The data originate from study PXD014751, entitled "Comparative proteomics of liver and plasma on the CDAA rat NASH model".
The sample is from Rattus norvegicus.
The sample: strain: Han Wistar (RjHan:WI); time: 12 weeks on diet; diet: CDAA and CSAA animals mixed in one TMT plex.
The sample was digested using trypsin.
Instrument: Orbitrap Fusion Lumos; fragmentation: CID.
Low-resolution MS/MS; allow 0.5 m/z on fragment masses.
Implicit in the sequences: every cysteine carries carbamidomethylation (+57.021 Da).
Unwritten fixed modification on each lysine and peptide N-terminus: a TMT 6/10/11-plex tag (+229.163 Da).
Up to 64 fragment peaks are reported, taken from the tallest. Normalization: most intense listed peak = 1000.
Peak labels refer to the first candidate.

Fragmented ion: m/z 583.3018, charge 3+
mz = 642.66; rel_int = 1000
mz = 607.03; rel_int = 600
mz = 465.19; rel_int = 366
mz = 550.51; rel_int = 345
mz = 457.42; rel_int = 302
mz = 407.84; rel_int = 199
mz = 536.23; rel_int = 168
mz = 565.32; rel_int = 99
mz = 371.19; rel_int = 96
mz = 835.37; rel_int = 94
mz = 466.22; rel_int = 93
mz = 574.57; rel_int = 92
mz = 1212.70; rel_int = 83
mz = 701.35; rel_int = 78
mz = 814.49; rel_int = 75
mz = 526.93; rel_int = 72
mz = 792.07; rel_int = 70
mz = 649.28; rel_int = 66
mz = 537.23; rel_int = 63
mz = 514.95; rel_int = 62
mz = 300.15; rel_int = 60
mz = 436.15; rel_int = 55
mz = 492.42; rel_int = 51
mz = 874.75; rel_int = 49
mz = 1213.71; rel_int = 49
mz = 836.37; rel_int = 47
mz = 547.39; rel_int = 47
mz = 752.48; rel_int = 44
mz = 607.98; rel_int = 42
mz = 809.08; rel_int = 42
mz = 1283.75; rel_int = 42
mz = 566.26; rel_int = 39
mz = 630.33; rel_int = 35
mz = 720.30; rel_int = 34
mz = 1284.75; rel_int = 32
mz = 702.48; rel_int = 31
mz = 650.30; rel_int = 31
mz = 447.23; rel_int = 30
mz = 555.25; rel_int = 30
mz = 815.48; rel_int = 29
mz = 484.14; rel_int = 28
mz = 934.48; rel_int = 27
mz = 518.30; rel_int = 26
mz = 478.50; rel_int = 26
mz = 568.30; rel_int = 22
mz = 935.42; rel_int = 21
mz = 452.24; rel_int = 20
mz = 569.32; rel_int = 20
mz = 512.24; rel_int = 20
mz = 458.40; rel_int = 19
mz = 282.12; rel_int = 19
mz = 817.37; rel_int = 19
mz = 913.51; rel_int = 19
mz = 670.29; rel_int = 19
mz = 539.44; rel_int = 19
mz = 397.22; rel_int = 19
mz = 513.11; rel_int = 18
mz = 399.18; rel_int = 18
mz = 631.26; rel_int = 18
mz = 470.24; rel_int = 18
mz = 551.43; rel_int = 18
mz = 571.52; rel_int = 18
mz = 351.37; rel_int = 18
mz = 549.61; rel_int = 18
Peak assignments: b6++ at 407.84 | y4-H2O at 447.23 | b7++ at 457.42 | y4 at 465.19 | y4 isotope at 466.22 | b8++ at 514.95 | y5-H2O at 518.30 | y5 at 536.23 | y5 isotope at 537.23 | b9++ at 550.51 | b10++ at 607.03 | b4 at 630.33 | b11++ at 642.66 | y6 at 649.28 | y6 isotope at 650.30 | b5 at 701.35 | b5 isotope at 702.48 | y7 at 720.30 | b14++ at 792.07 | b6 at 814.49 | b6 isotope at 815.48 | y8 at 835.37 | y8 isotope at 836.37 | b7 at 913.51 | y9 at 934.48 | y9 isotope at 935.42 | b10 at 1212.70 | b10 isotope at 1213.71 | b11 at 1283.75 | b11 isotope at 1284.75
Putative IDs:
1. DDAVALVDAIAPSDF (confident)
Mods: only the fixed ones | Monoisotopic mass: 1746.8879 Da | Share of listed intensity explained: 77% | Bonds covered: 9 of 14 | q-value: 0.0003 | Taxon: Rattus norvegicus | Peptide ends: one end was not made by the enzyme | Order taken from the database: D1-V4, P12-D14